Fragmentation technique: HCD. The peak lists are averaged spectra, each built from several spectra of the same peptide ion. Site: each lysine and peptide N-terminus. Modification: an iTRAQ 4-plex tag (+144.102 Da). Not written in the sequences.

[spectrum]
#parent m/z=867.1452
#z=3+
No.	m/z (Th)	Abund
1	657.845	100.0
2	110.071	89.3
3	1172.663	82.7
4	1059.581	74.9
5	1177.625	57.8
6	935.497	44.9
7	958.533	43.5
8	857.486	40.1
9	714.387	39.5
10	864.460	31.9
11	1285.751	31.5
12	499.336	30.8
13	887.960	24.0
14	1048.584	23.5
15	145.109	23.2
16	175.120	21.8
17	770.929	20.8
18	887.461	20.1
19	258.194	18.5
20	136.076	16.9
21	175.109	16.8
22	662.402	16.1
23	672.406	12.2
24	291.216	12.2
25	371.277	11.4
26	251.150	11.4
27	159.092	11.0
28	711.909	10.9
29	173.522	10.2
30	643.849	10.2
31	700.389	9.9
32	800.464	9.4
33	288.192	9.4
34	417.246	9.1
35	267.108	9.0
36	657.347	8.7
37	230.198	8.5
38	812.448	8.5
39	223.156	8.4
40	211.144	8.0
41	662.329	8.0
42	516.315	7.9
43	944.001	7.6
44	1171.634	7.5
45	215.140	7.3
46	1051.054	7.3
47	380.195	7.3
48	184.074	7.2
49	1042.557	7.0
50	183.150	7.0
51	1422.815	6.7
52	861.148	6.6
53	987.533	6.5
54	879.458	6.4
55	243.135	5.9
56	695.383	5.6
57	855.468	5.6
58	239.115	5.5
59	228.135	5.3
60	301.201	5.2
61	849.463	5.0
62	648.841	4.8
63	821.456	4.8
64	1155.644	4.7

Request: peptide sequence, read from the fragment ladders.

Precursor (3+) at m/z 867.1452: neutral mass 2598.414 Da.

Starting from water plus a proton (19.018), the y series reads from the C-terminus:
y1 175.120: +156.102 = R
y3 417.246: +242.126 = a gap that could be E + L/I
y4 516.315: +99.069 = V
y 672.406: +156.091 = a gap that could be R, or G + V
y 800.464: +128.058 = Q
y 857.486: +57.022 = G
y 958.533: +101.047 = T
y 1059.581: +101.048 = T
y 1172.663: +113.082 = L/I
y 1285.751: +113.088 = L/I
y 1422.815: +137.064 = H
Going from the last y ion to the whole peptide (MH+): 1176.61 = an unresolved gap

b series read N-terminus first; origin at a proton (1.007):
b1 258.194: +257.187 = L/I with the terminal +144.10
b2 371.277: +113.083 = L/I
b3 499.336: +128.059 = Q
b4 662.402: +163.066 = Y
b6 864.460: +202.058 = a gap that could be A + M, or C + V, or D + S
b7 935.497: +71.037 = A
b8 1048.584: +113.087 = L/I
b9 1177.625: +129.041 = E

Result: LLQY{202.058}ALEHLLTTGQ{156.091}V{242.126}R, incomplete where a mass is shown. I and L are not distinguished.

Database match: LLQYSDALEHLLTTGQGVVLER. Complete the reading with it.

- SD: calculated 202.059, observed 202.058
- GV: calculated 156.090, observed 156.091
- LE: calculated 242.127, observed 242.126
Calculated mass 2598.414 Da; observed 2598.414 Da.

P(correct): 0.99
Explained peaks:
| m/z | ion |
|---|---|
| 110.07 | immonium H |
| 136.08 | immonium Y |
| 145.11 | tag ion |
| 175.12 | y1 |
| 215.14 | int LT |
| 223.16 | int HL-CO |
| 230.20 | a1 |
| 239.12 | int EH-CO |
| 243.14 | int LE |
| 251.15 | int HL |
| 258.19 | b1 |
| 267.11 | int EH |
| 371.28 | b2 |
| 380.20 | int LEH |
| 417.25 | y3 |
| 499.34 | b3 |
| 516.32 | y4 |
| 648.84 | b10-H2O++ |
| 657.85 | b10++ |
| 662.40 | b4 |
| 672.41 | y6 |
| 711.91 | y13++ |
| 714.39 | b11++ |
| 770.93 | b12++ |
| 800.46 | y7 |
| 812.45 | b13-H2O++ |
| 821.46 | b13++ |
| 857.49 | y8 |
| 861.15 | precursor-H2O+++ |
| 864.46 | b6 |
| 935.50 | b7 |
| 958.53 | y9 |
| 1042.56 | b18++ |
| 1048.58 | b8 |
| 1051.05 | y19++ |
| 1059.58 | y10 |
| 1155.64 | y11-NH3 |
| 1171.63 | y21++ |
| 1172.66 | y11 |
| 1177.63 | b9 |
| 1285.75 | y12 |
| 1422.82 | y13 |